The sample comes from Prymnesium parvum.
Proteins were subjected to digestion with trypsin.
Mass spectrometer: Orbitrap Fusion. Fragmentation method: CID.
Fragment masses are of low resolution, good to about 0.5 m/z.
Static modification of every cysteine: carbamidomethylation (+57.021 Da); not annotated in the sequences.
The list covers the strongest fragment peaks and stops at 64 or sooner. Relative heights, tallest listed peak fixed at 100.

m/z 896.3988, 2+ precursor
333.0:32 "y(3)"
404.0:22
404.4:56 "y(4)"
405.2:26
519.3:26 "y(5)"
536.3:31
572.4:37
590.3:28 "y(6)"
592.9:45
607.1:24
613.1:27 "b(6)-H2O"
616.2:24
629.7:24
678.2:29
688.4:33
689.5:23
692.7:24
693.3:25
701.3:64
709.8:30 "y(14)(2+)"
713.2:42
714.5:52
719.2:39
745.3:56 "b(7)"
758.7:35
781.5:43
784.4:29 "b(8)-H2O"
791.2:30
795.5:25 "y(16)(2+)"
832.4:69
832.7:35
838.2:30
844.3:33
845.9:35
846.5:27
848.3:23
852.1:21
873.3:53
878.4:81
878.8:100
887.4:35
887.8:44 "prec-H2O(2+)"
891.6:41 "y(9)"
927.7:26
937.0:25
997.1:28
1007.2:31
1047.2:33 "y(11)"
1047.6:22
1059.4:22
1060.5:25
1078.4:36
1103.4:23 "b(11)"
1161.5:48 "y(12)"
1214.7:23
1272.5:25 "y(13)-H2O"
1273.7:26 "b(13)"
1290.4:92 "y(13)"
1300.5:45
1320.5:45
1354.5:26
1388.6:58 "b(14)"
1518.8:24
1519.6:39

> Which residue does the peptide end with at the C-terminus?
Residue: lysine (K).

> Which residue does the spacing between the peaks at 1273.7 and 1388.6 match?
A difference of 114.9 is observed; it matches aspartate (D), residue mass 115.0.

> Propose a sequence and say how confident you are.
SDGNKENGVSDVADAEGK
Certainty: confident, 99%
Other possibilities: n/a

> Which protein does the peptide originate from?
CCR4-NOT transcription complex subunit 10 (AB1Y20_020753, A0AB34JYC3), residues 166 to 183.

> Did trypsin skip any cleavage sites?
Yes, 1: after K5.